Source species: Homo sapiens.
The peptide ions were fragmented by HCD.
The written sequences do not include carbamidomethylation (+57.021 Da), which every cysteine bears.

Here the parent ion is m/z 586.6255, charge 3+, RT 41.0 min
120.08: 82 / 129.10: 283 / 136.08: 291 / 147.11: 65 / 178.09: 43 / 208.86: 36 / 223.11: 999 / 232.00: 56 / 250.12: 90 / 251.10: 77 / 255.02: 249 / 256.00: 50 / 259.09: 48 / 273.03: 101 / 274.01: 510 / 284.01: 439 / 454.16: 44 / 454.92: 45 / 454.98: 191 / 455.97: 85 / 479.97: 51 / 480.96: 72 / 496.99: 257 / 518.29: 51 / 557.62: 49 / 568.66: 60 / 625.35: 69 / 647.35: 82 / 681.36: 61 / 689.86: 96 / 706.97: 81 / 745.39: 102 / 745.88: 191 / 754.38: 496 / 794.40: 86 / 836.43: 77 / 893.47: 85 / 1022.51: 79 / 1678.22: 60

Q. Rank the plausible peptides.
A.
1. SYEEVKEVFENKEK (99%)

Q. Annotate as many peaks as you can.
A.
* 120.08 = imm F
* 129.10 = y1-H2O
* 136.08 = imm Y
* 147.11 = y1
* 223.11 = a2
* 251.10 = b2
* 259.09 = internal EE
* 518.29 = y4
* 625.35 = y10^2
* 647.35 = y5
* 681.36 = y11-NH3^2
* 689.86 = y11^2
* 745.39 = y12-H2O^2
* 745.88 = y12-NH3^2
* 754.38 = y12^2
* 794.40 = y6
* 893.47 = y7
* 1022.51 = y8